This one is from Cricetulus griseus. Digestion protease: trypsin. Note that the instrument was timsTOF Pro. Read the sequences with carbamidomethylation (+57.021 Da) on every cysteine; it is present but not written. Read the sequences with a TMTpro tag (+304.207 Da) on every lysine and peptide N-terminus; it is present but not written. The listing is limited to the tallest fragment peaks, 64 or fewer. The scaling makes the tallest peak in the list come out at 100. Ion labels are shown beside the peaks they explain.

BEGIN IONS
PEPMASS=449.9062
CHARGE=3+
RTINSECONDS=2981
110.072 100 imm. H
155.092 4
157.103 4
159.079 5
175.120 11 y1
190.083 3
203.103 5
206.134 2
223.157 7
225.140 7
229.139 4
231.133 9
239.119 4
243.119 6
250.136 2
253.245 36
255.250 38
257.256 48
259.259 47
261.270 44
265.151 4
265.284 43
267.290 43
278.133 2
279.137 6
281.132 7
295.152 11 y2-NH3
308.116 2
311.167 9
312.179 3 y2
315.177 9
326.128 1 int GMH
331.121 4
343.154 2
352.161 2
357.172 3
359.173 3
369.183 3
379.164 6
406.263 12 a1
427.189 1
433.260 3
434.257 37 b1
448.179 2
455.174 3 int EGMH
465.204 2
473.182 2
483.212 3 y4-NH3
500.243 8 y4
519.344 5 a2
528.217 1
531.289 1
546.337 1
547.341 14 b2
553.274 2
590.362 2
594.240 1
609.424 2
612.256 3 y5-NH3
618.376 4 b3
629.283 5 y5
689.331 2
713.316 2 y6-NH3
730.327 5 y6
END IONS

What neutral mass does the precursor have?
The neutral mass is 1346.697 Da, from (m/z − 1.00728) × 3.

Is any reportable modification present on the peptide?
No modifications to list.

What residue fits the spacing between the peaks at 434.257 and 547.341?
Gap: 113.084 | Match: leucine or isoleucine (L/I) | Residue mass: 113.084

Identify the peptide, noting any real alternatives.
1. ELATEGMHR | near certain, 99%

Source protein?
Leucine--tRNA ligase, cytoplasmic (Lars1, A0A9J7JD54), residues 839 to 847 (not unique: other genes encoding it, 2).

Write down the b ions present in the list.
b1, b2 and b3.

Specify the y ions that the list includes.
y1, y2, y4, y5 and y6.